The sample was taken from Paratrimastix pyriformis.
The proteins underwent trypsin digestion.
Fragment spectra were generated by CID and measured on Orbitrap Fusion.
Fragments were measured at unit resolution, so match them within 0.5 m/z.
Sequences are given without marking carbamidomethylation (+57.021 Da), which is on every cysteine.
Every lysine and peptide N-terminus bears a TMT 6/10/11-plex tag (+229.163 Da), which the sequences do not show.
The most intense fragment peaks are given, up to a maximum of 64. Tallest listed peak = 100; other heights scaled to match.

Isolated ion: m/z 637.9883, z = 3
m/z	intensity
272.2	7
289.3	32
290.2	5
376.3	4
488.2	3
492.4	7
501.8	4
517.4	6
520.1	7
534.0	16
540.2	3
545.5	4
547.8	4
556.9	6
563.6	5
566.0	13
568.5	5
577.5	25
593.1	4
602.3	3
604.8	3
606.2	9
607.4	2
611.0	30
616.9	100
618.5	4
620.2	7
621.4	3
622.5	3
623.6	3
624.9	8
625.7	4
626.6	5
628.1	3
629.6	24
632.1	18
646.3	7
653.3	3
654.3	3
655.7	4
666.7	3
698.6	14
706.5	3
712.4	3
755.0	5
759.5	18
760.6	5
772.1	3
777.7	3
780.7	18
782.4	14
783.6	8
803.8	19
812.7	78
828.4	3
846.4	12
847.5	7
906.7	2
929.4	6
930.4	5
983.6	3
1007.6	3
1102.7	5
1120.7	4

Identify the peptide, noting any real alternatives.
YFLEM[Oxidation]HSLELDNR
Confidence: near certain
Close rivals: none close

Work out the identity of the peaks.
y2-NH3 272.2; y2 289.3; y8++ 492.4; y4 517.4; b6++ 534.0; b2 540.2; y9++ 566.0; b7++ 577.5; precursor-H2O+++ 632.1; y5 646.3; b9++ 698.6; b10++ 755.0; y6 759.5; b4 782.4; b4 isotope 783.6; b11-H2O++ 803.8; b11++ 812.7; y7 846.4; y7 isotope 847.5; b5 929.4; y8 983.6

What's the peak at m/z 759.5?
m/z 759.5 is y6: the last 6 residues (LELDNR), charge 1+.

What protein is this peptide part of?
proteasome endopeptidase complex (PAPYR_6527, A0ABQ8UHD8), residues 85 to 97.